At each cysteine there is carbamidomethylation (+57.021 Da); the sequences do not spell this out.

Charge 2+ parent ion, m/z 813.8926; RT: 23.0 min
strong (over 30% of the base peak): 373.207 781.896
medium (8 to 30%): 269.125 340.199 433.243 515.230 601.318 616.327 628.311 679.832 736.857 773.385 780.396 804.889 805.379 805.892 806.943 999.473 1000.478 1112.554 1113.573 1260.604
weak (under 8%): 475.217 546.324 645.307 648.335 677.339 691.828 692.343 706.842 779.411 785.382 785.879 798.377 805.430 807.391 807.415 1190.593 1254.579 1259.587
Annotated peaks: 373.207 y3; 616.327 y5; 999.473 y8; 1112.554 y9; 1259.587 y10; 679.832 y11^2+; 736.857 y12^2+; 785.382 y13^2+; 269.125 b3; 515.230 b5; 628.311 b6; 1254.579 b11; 781.896 precursor-64^2+; 804.889 precursor-18^2+; 805.379 precursor-17^2+; 785.879 y13^2+ M+1
Match: GPNVM[Oxidation]LGYYKDPEK, firm
Formula: C73H111N17O23S | Theoretical neutral mass: 1625.7759 Da | Share of listed intensity explained: 59% | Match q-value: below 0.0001 | Residues the ladder does not order: G7-Y9, K10-D11, P12-K14

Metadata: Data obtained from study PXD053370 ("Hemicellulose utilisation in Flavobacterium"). The sample material stems from Flavobacterium sp. F52. The digest was prepared with trypsin. Note that the instrument was Orbitrap Fusion.